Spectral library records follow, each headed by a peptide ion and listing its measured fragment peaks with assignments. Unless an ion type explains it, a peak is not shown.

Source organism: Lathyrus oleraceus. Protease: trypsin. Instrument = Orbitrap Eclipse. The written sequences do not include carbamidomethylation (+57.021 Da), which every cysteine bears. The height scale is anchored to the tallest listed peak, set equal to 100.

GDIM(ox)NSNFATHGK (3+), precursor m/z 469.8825
110.071   19 [immonium H]
120.081   30 [immonium F]
129.102   100 [y1-H2O]
130.086   47 [y1-NH3]
147.113   61 [y1]
204.134   11 [y2]
341.193   14 [y3]
442.242   18 [y4]
513.279   23 [y5]
660.347   21 [y6]
774.389   16 [y7]
861.425   10 [y8]
975.470   10 [y9]
Confidence: 0.99

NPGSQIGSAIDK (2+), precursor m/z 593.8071
101.071   3 [immonium Q]
129.102   6 [y1-H2O]
130.086   4 [y1-NH3]
147.112   10 [y1]
155.081   4 [internal-PG]
184.108   11 [a2]
195.076   11 [b2-NH3]
198.087   3 [internal-SQ-H2O]
212.103   18 [b2]
216.097   3 [internal-SQ]
242.113   4 [internal-PGS]
244.130   3 [y2-H2O]
251.112   5 [b3-H2O]
252.098   12 [b3-NH3]
262.140   28 [y2]
269.125   4 [b3]
338.146   4 [b4-H2O]
339.130   10 [b4-NH3]
356.156   8 [b4]
370.172   7 [internal-PGSQ]
375.224   8 [y3]
446.261   7 [y4]
467.189   13 [b5-NH3]
483.257   6 [internal-PGSQI]
484.216   4 [b5]
527.781   11 [y11-H2O++]
528.275   4 [y11-NH3++]
533.291   7 [y5]
536.786   100 [y11++]
572.299   3 [y6-H2O]
580.273   4 [b6-NH3]
584.802   17 [precursor-H2O++]
585.294   5 [precursor-NH3++]
590.315   76 [y6]
597.301   4 [b6]
703.399   51 [y7]
813.448   3 [y8-H2O]
814.430   12 [y8-NH3]
831.457   12 [y8]
918.489   30 [y9]
957.498   3 [y10-H2O]
975.510   34 [y10]
Confidence: 0.99

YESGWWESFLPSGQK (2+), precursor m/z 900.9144
120.080   4 [immonium F]
129.101   4 [y1-H2O]
136.075   32 [immonium Y]
147.112   4 [y1]
159.091   22 [immonium W]
258.144   3 [y2-NH3]
265.117   25 [a2]
275.170   3 [y2]
293.113   23 [b2]
316.128   4 [internal-WE]
331.139   11 [internal-SGW]
332.193   10 [y3]
370.172   7 [internal-PSGQ]
380.144   5 [b3]
419.158   4 [b4-H2O]
419.224   6 [y4]
437.164   4 [b4]
498.267   6 [y5-H2O]
516.277   100 [y5]
595.251   14 [a5]
605.234   3 [b5-H2O]
623.250   8 [b5]
629.361   18 [y6]
776.428   9 [y7]
809.318   4 [b6]
863.463   28 [y8]
974.497   4 [y9-H2O]
992.502   30 [y9]
993.506   36 [y9 isotope]
1178.583   32 [y10]
1364.658   4 [y11]
1508.709   4 [y13]
Confidence: 0.99

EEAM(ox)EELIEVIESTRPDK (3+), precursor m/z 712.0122
213.087   10 [internal-PD]
215.139   8 [internal-EL-CO]
231.098   21 [a2]
241.082   17 [b2-H2O]
243.134   15 [internal-EL]
259.093   19 [b2]
277.086   10 [internal-M(ox)E]
312.120   22 [b3-H2O]
348.123   8 [internal-EAM(ox)]
359.193   13 [y3]
372.177   11 [internal-EEL]
406.129   8 [internal-M(ox)EE]
416.712   6 [y7++]
459.156   24 [b4-H2O]
473.255   15 [y8++]
477.166   9 [b4]
515.295   6 [y4]
519.213   6 [internal-M(ox)EEL]
522.790   9 [y9++]
587.311   18 [y10++]
588.199   11 [b5-H2O]
602.306   8 [y15+++]
616.343   12 [y5]
625.986   6 [y16+++]
643.853   21 [y11++]
700.395   25 [y12++]
703.373   51 [y6]
717.241   17 [b6-H2O]
755.912   6 [y13-H2O++]
764.917   31 [y13++]
814.403   12 [y7-H2O]
820.433   16 [y14-H2O++]
829.438   71 [y14++]
830.326   11 [b7-H2O]
832.416   100 [y7]
848.337   9 [b7]
870.957   9 [y15-CH4SO++]
879.411   7 [b15-H2O++]
902.955   18 [y15++]
906.475   16 [y16-CH4SO++]
938.474   26 [y16++]
945.502   82 [y8]
1044.569   44 [y9]
1090.463   6 [b9]
1155.602   8 [y10-H2O]
1173.613   57 [y10]
1286.697   21 [y11]
1399.775   7 [y12]
Confidence: 0.99

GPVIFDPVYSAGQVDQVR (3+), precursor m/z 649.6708
127.086   13 [a2]
136.075   47 [immonium Y]
155.081   13 [b2]
175.118   20 [y1]
254.150   23 [b3]
402.246   25 [y3]
611.318   13 [y11++]
616.342   49 [y5]
629.330   26 [b6]
726.382   15 [b7]
744.398   30 [y6]
801.422   100 [y7]
825.451   51 [b8]
872.460   36 [y8]
959.490   52 [y9]
1122.554   41 [y10]
Confidence: 0.99